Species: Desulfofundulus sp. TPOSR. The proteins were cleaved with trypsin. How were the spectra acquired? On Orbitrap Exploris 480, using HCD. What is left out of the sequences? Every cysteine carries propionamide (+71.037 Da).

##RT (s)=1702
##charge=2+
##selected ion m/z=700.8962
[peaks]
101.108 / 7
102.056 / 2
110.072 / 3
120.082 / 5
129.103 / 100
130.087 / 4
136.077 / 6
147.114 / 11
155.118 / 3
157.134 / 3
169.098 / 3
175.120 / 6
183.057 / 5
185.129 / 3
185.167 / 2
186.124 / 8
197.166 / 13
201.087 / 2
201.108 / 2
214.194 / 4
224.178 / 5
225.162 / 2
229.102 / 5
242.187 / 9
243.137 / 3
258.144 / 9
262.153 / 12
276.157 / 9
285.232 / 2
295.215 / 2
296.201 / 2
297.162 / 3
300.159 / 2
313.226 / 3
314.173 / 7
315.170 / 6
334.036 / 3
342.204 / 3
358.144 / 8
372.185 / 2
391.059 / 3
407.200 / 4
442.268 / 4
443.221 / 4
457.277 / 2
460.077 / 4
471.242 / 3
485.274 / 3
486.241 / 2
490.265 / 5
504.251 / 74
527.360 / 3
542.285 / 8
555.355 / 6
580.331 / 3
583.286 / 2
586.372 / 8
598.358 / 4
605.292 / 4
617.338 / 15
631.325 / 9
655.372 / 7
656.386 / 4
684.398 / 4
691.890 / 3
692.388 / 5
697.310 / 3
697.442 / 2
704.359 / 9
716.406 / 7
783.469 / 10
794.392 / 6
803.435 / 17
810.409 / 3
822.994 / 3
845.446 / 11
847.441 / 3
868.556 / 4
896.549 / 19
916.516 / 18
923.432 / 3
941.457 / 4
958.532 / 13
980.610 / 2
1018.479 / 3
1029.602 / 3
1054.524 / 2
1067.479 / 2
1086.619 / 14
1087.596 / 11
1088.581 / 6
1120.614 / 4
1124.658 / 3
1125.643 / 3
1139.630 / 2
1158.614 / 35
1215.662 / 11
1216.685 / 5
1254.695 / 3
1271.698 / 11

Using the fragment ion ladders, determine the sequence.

For precursor m/z 700.8962 and charge 2+: neutral mass 1399.778 Da.

For the y series, read from the C-terminus and start from water plus a proton (19.018):
y1 175.120: +156.102 = R
y2 262.153: +87.033 = S
y4 490.265: +228.112 = perhaps D + L/I, or E + V, or M + P (order unknown)
y5 605.292: +115.027 = D
y6 704.359: +99.067 = V
y7 803.435: +99.076 = V
y8 916.516: +113.081 = L/I
y9 1029.602: +113.086 = L/I
y10 1086.619: +57.017 = G
y11 1215.662: +129.043 = E
From the final y ion to the whole peptide (MH+): 185.12 = perhaps G + K (order unknown)

b series | from N-terminus | start H+ (1.007):
b2 186.124: +185.117 = perhaps G + K (order unknown)
b3 315.170: +129.046 = E
b4 372.185: +57.015 = G
b5 485.274: +113.089 = L/I
b6 598.358: +113.084 = L/I
b? 1139.630: +541.272 = a gap, not read here
Going from the last b ion to the whole peptide (MH+ minus water): 243.14 = perhaps R + S (order unknown)

Reading, N- to C-terminus: [185.117]EGLLVVD[228.112]SR (unresolved stretches are given as masses). Each L may be isoleucine.

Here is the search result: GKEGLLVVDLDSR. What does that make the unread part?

GK weighs 185.116, for the gap of 185.117.
LD weighs 228.111, for the gap of 228.112.
Calculated mass 1399.767 Da; observed 1399.778 Da.

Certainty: firm, 99%
Peak annotations: 175.120 is y1; 262.153 is y2; 490.265 is y4; 605.292 is y5; 704.359 is y6; 803.435 is y7; 916.516 is y8; 1029.602 is y9; 1086.619 is y10; 1215.662 is y11; 186.124 is b2; 315.170 is b3; 372.185 is b4; 485.274 is b5; 598.358 is b6; 1139.630 is b11; 169.098 is b2-17; 297.162 is b3-18; 457.277 is a5; 691.890 is prec-18^2+; 692.388 is prec-17^2+; 101.108 is imm K; 102.056 is imm E
Probably mixed in: KIAELEVLPMEK [z=2] - 147.114 is y1; 242.187 is b2; 276.157 is y2; 313.226 is b3; 407.200 is y3; 442.268 is b4; 504.251 is y4; 555.355 is b5; 617.338 is y5; 684.398 is b6; 716.406 is y6; 783.469 is b7; 845.446 is y7; 896.549 is b8; 958.532 is y8; 1158.614 is y10; 1271.698 is y11